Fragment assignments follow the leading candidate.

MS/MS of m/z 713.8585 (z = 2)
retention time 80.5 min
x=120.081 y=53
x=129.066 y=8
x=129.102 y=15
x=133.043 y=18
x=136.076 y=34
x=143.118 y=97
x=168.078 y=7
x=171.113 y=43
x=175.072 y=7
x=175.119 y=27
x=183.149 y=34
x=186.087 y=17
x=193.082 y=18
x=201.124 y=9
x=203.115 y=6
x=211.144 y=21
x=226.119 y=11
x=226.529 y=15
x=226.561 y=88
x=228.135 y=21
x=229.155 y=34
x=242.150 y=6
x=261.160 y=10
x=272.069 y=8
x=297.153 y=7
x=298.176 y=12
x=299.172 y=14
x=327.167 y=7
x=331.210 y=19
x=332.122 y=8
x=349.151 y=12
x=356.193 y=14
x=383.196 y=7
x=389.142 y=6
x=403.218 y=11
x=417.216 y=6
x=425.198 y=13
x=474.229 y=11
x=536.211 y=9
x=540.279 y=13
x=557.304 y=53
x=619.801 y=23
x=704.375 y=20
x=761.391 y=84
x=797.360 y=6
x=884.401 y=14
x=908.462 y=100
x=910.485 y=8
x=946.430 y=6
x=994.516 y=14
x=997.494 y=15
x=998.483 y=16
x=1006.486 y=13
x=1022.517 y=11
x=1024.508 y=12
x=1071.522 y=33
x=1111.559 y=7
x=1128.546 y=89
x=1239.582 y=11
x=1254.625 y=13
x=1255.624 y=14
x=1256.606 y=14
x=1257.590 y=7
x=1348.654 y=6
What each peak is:
| m/z | ion |
|---|---|
| 175.119 | y1 |
| 331.210 | y3 |
| 557.304 | y5 |
| 704.375 | y6 |
| 761.391 | y7 |
| 908.462 | y8 |
| 1071.522 | y9 |
| 1128.546 | y10 |
| 1256.606 | y11 |
| 171.113 | b2 |
| 299.172 | b3 |
| 356.193 | b4 |
| 540.279 | y5-17 |
| 1239.582 | y11-17 |
| 619.801 | y11-18^2+ |
| 143.118 | a2 |
| 186.087 | internal QG |
| 242.150 | internal IQ |
| 349.151 | internal QGY |
| 383.196 | internal PEGV |
| 120.081 | Imm-F |
| 136.076 | Imm-Y |
Ranking:
- GIQGYFGFPEGVR: confident
Monoisotopic mass: 1425.7041 Da; Precursor mass error: -1.2 ppm; Explained intensity: 57%; Bond coverage: 9 of 12; Taxon: Fervidobacterium changbaicum; Cleavage: one end was not made by the enzyme; Stretches of unproven order: G1-I2, P9-E10, G11-V12

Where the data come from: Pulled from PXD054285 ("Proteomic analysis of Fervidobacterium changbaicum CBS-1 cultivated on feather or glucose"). The sample material stems from Fervidobacterium changbaicum. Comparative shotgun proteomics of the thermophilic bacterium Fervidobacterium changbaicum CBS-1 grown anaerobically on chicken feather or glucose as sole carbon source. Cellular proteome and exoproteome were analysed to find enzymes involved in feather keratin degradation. The sample: strain: CBS-1; genome: CP026721. Proteolytic enzyme: trypsin. MS/MS acquired on Orbitrap Exploris 480.